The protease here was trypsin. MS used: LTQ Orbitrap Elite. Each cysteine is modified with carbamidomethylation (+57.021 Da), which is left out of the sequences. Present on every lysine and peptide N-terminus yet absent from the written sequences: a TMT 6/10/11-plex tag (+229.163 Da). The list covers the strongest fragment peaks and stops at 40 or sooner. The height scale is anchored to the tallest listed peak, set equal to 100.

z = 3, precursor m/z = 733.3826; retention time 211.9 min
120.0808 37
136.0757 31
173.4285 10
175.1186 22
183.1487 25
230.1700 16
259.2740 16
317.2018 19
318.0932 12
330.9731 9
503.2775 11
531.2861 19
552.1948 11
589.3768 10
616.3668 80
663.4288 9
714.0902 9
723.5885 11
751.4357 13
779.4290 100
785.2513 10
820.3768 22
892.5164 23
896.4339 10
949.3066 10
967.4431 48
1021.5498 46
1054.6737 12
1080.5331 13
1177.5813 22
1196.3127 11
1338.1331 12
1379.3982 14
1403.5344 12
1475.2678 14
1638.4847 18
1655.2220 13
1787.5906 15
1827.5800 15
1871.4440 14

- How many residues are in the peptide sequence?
  It contains 16 residues.

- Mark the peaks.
  175.1186: y1 +R, 531.2861: y4 +DIQ, 820.3768: y7 +SSD, 967.4431: y8 +F, 1080.5331: y9 +I, 1177.5813: y10 +P, 317.2018: b1 +S, 503.2775: b2 +W, 616.3668: b3 +L, 779.4290: b4 +Y, 892.5164: b5 +L, 1021.5498: b6 +E, 751.4357: a4, 318.0932: internal SDD, 120.0808: imm. F, 136.0757: imm. Y, 230.1700: cleaved tag

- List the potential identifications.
  SWLYLEPIFSSDDIQR (confident)

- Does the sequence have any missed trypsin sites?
  No.

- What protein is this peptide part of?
  Dynein heavy chain, axonemal (MGAL_10B021049, A0A8B6GFB5), residues 1188 to 1203 (shared; other genes: 1).

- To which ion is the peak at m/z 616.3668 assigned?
  That's b3 at m/z 616.3668, in other words the first 3 residues (SWL), charge 1+.

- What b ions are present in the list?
  b1, b2, b3, b4, b5 and b6.